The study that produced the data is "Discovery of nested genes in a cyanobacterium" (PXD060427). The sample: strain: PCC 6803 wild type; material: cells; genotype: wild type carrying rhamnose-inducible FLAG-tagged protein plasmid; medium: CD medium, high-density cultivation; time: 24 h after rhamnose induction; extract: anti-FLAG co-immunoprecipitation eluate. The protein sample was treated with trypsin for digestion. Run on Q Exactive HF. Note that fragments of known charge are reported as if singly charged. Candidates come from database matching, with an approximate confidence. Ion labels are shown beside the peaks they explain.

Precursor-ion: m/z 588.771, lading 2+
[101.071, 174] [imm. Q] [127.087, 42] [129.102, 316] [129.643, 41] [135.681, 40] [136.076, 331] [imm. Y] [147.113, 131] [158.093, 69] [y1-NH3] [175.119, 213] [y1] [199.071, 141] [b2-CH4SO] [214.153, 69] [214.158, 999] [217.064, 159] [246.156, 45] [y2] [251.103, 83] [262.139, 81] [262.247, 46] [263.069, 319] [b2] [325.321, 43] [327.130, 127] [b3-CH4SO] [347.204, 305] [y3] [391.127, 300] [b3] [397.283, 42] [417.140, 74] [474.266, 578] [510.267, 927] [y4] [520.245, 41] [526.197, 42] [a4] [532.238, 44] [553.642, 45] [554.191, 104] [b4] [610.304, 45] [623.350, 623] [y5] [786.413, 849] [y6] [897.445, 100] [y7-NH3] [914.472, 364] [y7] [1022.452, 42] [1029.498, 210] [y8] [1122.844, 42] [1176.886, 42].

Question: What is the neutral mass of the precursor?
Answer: Neutral mass = 2 × (m/z − 1.00728) = 1175.527 Da.

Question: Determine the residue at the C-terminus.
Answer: Arginine, i.e. R.

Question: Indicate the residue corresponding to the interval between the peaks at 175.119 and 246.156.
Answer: They sit 71.037 apart, and that matches alanine (A) (residue mass 71.037).

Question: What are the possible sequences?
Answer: M(+15.99)DQYIYTAR, 0.99

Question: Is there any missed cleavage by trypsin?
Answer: No missed cleavages.

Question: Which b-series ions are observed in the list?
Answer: b2, b3 and b4.

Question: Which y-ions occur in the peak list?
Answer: y1, y2, y3, y4, y5, y6, y7 and y8.